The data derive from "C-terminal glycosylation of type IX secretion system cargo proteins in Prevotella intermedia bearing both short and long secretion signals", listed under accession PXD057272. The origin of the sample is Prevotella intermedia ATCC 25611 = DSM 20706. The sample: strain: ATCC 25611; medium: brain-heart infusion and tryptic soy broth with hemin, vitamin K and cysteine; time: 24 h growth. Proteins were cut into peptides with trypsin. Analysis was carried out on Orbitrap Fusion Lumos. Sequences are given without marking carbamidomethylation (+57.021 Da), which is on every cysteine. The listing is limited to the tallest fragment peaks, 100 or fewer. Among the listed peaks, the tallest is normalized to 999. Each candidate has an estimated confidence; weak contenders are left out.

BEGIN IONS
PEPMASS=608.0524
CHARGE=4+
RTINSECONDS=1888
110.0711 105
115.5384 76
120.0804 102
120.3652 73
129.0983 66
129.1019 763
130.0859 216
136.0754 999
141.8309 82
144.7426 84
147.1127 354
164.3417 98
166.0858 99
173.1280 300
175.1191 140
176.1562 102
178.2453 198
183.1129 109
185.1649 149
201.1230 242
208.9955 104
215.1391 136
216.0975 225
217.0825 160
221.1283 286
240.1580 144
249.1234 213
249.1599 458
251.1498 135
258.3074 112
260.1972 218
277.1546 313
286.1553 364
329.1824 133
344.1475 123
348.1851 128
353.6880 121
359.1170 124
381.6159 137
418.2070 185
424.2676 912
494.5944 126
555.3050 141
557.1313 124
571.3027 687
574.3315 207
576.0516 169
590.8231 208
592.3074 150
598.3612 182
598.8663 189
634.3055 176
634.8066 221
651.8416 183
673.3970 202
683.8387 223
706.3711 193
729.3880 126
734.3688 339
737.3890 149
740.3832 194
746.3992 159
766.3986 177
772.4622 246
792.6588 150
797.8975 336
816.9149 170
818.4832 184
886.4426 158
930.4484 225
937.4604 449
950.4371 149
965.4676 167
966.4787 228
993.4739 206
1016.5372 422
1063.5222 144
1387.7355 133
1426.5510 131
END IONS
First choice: RPGLM(ox)YTDLVM(ox)KDMNDKEIK [55%]; RPGLM(ox)YTDLVMKDM(ox)NDKEIK [45%]
The doubt is over which residue is modified.
Measured neutral mass: 2428.180 Da
Ions assigned (best match): y1 (147.1127) | y2 (260.1972) | y6 (746.3992) | y10++ (634.3055) | y11++ (683.8387) | y12++ (740.3832) | y13++ (797.8975) | b4 (424.2676) | b5 (571.3027) | b5++ (286.1553) | b6 (734.3688) | b7++ (418.2070) | b8 (950.4371) | b9 (1063.5222) | y1-H2O (129.1019) | y1-NH3 (130.0859) | y6-NH3 (729.3880) | y11-CH4SO++ (651.8416) | b8-CH4SO (886.4426) | a6 (706.3711) | Imm-Y (136.0754) | y10++ isotope (634.8066)